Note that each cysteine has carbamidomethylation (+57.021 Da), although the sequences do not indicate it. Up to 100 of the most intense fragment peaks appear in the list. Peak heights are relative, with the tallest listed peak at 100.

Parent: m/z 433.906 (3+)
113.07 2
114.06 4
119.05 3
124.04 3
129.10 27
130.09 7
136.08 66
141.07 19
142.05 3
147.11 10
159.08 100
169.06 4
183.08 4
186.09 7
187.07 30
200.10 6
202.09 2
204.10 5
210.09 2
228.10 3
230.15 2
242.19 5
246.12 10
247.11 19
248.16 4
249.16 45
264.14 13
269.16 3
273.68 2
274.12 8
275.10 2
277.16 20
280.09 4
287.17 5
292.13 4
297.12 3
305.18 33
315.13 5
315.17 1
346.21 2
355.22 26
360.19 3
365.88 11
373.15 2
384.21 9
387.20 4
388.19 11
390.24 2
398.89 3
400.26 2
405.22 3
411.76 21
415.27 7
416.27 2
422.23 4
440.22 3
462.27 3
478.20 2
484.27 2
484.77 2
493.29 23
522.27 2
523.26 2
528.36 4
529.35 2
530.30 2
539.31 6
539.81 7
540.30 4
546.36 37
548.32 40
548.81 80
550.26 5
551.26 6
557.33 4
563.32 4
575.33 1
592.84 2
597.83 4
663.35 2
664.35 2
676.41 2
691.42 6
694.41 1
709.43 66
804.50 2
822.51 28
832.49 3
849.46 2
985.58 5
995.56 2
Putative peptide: DAQYLYLKGTK
Posterior probability: 99%
Alternatives: n/a
Mods: none | Formula: C60H94N14O18 | Cleavages seen: 9 of 10 | Protein: tRNA wybutosine-synthesizing protein 5 (TYW5, A2RUC4) | Precursor neutral mass: 1298.696 Da
Fragment assignments: 147.11 y1, 248.16 y2, 305.18 y3, 546.36 y5, 273.68 y5++, 709.43 y6, 355.22 y6++, 822.51 y7, 411.76 y7++, 985.58 y8, 493.29 y8++, 557.33 y9++, 592.84 y10++, 187.07 b2, 315.13 b3, 478.20 b4, 129.10 y1-H2O, 130.09 y1-NH3, 230.15 y2-H2O, 287.17 y3-H2O, 415.27 y4-H2O, 528.36 y5-H2O, 691.42 y6-H2O, 346.21 y6-H2O++, 804.50 y7-H2O, 548.32 y9-H2O++, 548.81 y9-NH3++, 169.06 b2-H2O, 297.12 b3-H2O, 159.08 a2, 200.10 internal AQ, 242.19 internal LK, 249.16 internal YL-CO, 264.14 internal QY-CO, 277.16 internal YL, 292.13 internal QY, 400.26 internal LKGT, 405.22 internal QYL, 440.22 internal YLY, 462.27 internal YLKG, 136.08 imm Y

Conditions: Source organism: Homo sapiens. Cleaved with trypsin. Precursors were fragmented using HCD.